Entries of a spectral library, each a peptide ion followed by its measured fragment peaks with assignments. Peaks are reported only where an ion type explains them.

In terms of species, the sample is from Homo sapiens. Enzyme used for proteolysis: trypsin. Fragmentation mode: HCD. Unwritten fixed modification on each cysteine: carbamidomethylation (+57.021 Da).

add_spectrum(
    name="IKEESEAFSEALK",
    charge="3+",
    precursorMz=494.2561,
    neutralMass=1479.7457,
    mz=np.array([120.081, 129.102, 130.086, 147.113, 189.087, 191.118, 199.071, 201.087, 207.113, 217.082, 219.113, 235.108, 240.134, 241.082, 242.186, 258.145, 259.092, 260.197, 270.109, 288.119, 313.224, 331.234, 347.692, 349.672, 353.219, 358.677, 371.230, 374.209, 385.190, 394.195, 401.203, 435.188, 442.267, 460.277, 474.220, 475.168, 482.260, 500.272, 529.298, 547.309, 569.295, 587.305, 676.369, 684.332, 694.377, 698.338, 716.346, 747.401, 765.414, 769.373, 787.383, 894.457, 934.449]),
    intensity=np.array([51, 23, 6, 10, 5, 11, 8, 4, 4, 14, 4, 4, 2, 3, 7, 2, 4, 8, 3, 19, 1, 16, 8, 2, 3, 2, 4, 3, 2, 2, 4, 4, 6, 16, 3, 2, 3, 5, 4, 100, 4, 4, 5, 3, 66, 5, 17, 3, 33, 7, 23, 2, 2]),
    ann=["immonium F", "y(1)-H2O", "y(1)-NH3", "y(1)", "internal ES-CO", "internal AF-CO", "internal ES-H2O", "internal EA", "internal FS-CO", "internal ES", "internal AF", "internal FS", "internal KE-H2O", "internal EE-H2O", "b(2)", "internal KE", "internal EE", "y(2)", "internal SEA-H2O", "internal SEA", "y(3)-H2O", "y(3)", "y(6)++", "b(6)-H2O++", "b(3)-H2O", "b(6)++", "b(3)", "y(7)-H2O++", "b(7)-H2O++", "b(7)++", "internal SEAL", "internal SEAF", "y(4)-H2O", "y(4)", "internal KEES", "internal EESE", "b(4)-H2O", "b(4)", "y(5)-H2O", "y(5)", "b(5)-H2O", "b(5)", "y(6)-H2O", "y(12)++", "y(6)", "b(6)-H2O", "b(6)", "y(7)-H2O", "y(7)", "b(7)-H2O", "b(7)", "y(8)", "b(8)"]
)
Probability correct: 0.99